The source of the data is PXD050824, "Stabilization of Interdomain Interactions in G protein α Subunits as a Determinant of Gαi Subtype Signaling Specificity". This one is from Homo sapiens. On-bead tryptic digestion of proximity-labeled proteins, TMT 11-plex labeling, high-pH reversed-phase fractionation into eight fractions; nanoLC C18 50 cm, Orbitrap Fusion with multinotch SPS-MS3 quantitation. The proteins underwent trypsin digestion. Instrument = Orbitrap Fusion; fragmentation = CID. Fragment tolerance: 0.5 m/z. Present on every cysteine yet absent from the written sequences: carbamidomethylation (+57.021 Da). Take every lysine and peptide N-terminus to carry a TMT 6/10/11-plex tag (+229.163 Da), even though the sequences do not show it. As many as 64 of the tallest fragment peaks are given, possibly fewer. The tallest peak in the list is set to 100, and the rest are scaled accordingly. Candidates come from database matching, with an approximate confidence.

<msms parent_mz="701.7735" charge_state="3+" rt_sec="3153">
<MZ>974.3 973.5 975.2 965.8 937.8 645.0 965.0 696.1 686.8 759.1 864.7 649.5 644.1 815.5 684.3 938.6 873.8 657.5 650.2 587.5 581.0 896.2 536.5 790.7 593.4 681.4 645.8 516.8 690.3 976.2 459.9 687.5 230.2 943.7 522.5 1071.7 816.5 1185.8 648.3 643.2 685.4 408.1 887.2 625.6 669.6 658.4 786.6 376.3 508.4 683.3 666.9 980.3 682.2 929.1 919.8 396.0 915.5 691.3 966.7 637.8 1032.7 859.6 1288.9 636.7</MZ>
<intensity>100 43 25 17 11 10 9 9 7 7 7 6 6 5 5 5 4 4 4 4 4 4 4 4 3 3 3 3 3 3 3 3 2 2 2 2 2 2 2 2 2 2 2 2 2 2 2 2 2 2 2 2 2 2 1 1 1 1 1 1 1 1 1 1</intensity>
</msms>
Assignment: KVEGAQNQGKK
Match confidence: high, 99%
Lower-ranked matches: none close
Mods: only the fixed ones
Elemental formula: C81[13C]16H167N21[15N]4O25
Calculated mass: 2102.2983 Da
Mass error: +0.2 ppm
Explained intensity: 22%
Backbone bonds with an ion: 8 of 10
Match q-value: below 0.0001
Protein's organism: Homo sapiens
Observed mass: 2102.299 Da
Stretches of unproven order: G4-A5, G9-K10
Ions assigned: y(4)++ at 459.9, y(5)++ at 516.8, b(6)++ at 536.5, y(6)++ at 581.0, b(1) at 587.5, b(7)++ at 593.4, y(8)++ at 645.0, b(8)++ at 657.5, b(2) at 686.8, precursor-H2O+++ at 696.1, y(10)++ at 759.1, y(3) at 790.7, b(3) at 815.5, b(3) 13C at 816.5, b(10)++ at 864.7, b(5) at 943.7, y(5) at 1032.7, b(6) at 1071.7, b(7) at 1185.8, y(8) at 1288.9